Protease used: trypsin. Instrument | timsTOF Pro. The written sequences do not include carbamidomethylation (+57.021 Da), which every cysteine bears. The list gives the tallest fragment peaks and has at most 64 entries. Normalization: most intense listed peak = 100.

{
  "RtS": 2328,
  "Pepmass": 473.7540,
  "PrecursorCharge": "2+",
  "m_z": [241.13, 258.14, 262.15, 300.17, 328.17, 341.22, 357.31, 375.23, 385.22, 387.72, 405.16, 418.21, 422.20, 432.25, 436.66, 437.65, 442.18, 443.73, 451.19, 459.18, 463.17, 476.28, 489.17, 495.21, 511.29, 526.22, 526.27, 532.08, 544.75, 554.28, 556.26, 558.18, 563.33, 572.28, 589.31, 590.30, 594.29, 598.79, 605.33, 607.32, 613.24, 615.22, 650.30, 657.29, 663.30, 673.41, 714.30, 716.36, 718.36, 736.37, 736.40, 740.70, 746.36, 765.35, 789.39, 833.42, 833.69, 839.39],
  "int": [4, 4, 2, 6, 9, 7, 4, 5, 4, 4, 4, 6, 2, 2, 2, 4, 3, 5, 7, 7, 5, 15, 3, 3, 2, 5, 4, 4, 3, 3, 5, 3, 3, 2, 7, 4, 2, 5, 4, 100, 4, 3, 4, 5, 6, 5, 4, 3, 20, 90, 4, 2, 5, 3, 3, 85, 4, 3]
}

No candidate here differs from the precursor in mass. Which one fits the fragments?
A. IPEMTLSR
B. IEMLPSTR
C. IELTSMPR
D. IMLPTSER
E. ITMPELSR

Choice A (IPEMTLSR). Matched ions (b and y): 7 for A, 1 for B, 1 for C, 1 for D and 4 for E.

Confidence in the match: 99%
Fragment annotation: 262.15 (y2 +SR), 375.23 (y3 +L), 476.28 (y4 +T), 607.32 (y5 +M), 736.37 (y6 +E), 833.42 (y7 +P), 572.28 (b5), 589.31 (y5-18), 590.30 (y5-17), 718.36 (y6-18)